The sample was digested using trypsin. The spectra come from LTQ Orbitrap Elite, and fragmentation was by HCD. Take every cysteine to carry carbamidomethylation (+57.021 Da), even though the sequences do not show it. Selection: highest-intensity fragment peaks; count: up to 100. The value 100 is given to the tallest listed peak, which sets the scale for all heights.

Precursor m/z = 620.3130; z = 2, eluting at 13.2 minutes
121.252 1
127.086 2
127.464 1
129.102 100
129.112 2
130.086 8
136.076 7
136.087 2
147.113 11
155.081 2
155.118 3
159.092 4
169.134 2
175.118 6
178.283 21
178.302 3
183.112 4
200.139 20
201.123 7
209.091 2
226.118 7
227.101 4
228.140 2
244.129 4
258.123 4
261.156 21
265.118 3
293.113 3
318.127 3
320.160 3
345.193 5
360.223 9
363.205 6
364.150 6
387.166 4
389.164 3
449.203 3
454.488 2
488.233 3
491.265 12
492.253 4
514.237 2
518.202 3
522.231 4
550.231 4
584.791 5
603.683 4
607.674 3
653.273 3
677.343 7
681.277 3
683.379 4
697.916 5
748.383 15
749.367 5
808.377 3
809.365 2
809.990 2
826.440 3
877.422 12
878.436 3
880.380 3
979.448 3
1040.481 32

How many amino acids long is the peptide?
10 residues long.

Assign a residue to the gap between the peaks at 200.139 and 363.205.
Subtraction gives 163.066, which matches the residue mass of tyrosine (Y) (163.063).

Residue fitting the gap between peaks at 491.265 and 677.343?
A gap of 186.078 fits tryptophan (W), residue mass 186.079.

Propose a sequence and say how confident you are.
AKYEAWMVNK
Reliability: 0.99
Could also be: none

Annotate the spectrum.
129.102 -> y1-H2O, 130.086 -> y1-NH3, 136.076 -> imm Y, 147.113 -> y1, 159.092 -> imm W, 183.112 -> b2-NH3, 200.139 -> b2, 244.129 -> y2-NH3, 258.123 -> internal-AW, 261.156 -> y2, 265.118 -> internal-YE-CO, 293.113 -> internal-YE, 318.127 -> internal-WM, 345.193 -> b3-H2O, 360.223 -> y3, 363.205 -> b3, 364.150 -> internal-YEA, 387.166 -> internal-EAW, 389.164 -> internal-AWM, 488.233 -> internal-AWMV, 491.265 -> y4, 550.231 -> internal-YEAW, 584.791 -> y9^2+, 677.343 -> y5, 748.383 -> y6, 749.367 -> b6, 877.422 -> y7, 1040.481 -> y8

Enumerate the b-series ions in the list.
b2, b3 and b6.

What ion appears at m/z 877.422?
m/z 877.422 corresponds to y7, i.e. the last 7 residues (EAWMVNK), charge 1+.

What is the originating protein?
Diazepam-binding inhibitor-like 5 (Dbil5, O09035), residues 54 to 63.